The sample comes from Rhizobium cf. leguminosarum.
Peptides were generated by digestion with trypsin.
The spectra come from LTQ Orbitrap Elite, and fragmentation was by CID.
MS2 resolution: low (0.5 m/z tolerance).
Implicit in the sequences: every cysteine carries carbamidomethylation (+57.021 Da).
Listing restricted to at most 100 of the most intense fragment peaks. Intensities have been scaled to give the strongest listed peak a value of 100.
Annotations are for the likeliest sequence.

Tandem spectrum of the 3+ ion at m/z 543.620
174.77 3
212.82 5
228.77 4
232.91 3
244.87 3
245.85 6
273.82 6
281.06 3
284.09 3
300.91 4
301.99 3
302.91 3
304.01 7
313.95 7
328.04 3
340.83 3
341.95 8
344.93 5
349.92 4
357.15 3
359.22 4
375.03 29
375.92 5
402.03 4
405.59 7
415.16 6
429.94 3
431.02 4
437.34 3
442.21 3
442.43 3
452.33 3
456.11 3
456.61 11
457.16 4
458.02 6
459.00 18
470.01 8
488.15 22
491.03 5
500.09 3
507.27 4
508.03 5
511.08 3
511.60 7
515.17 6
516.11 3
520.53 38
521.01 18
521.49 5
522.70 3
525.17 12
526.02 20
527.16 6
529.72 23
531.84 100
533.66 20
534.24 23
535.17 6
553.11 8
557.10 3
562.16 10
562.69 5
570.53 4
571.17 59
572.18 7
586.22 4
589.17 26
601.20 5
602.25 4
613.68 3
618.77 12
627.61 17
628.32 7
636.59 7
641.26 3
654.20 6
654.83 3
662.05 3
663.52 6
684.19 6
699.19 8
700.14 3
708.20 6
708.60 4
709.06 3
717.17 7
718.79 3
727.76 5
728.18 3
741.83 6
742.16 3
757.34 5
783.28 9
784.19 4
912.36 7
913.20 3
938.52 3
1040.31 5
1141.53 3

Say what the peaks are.
571.17 → b10^2 or b5
520.53 → b9^2
375.03 → y3
589.17 → y5
529.72 → y9^2
488.15 → y4
627.61 → b11^2 or y11-H2O^2
618.77 → b11-H2O^2
456.61 → b8^2
562.16 → b10-H2O^2
783.28 → b7
912.36 → b8
717.17 → y6
304.01 → y2
375.92 → y3 iso1
727.76 → b13^2
784.19 → b7 iso1
913.20 → b8 iso1
1141.53 → b10

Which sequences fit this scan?
KVETLPDEQTLAER
Probability: 0.99

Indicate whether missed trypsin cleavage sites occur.
The peptide has 1, after K1.